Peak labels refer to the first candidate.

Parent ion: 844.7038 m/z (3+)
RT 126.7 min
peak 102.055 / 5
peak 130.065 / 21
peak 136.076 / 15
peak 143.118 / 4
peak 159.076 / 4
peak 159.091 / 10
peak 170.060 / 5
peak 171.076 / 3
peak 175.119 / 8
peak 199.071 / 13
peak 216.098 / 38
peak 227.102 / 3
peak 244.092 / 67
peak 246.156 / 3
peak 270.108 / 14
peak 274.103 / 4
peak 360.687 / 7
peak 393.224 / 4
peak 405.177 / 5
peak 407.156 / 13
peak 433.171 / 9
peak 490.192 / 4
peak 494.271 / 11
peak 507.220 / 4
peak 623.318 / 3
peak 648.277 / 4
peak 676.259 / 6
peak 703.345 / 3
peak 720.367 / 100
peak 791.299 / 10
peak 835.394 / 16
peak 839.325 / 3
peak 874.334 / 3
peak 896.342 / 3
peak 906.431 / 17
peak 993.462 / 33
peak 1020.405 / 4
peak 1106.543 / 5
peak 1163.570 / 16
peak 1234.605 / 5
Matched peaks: 175.119 -> y1 +R, 246.156 -> y2 +A, 393.224 -> y3 +F, 494.271 -> y4 +T, 623.318 -> y5 +E, 720.367 -> y6 +P, 360.687 -> y6++, 835.394 -> y7 +D, 906.431 -> y8 +A, 993.462 -> y9 +S, 1106.543 -> y10 +L, 1163.570 -> y11 +G, 1234.605 -> y12 +A, 244.092 -> b2 +[Carbamidomethyl]-GE, 407.156 -> b3 +Y, 676.259 -> b6 +PGD, 839.325 -> b7 +Y, 896.342 -> b8 +G, 703.345 -> y6-NH3, 216.098 -> a2, 159.076 -> internal-SA, 227.102 -> internal-PE, 270.108 -> internal-PGD, 274.103 -> internal-SAD, 433.171 -> internal-YPGD, 490.192 -> internal-PGDYG, 102.055 -> immonium E, 136.076 -> immonium Y, 159.091 -> immonium W
Ranked matches:
  [Carbamidomethyl]-GEYPGDYGWDTAGLSADPETFAR | 0.70
  something unlisted | 0.30
Precursor neutral mass: 2531.090 Da

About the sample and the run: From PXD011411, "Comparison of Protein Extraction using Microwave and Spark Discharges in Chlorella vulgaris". The biological source of the sample is Chlorella vulgaris. Experimental condition: material: whole cells; treatment: spark discharge; extract: pellet; time: directly processed. Digestion of the proteins employed trypsin. MS instrument: Q Exactive | fragmentation: HCD.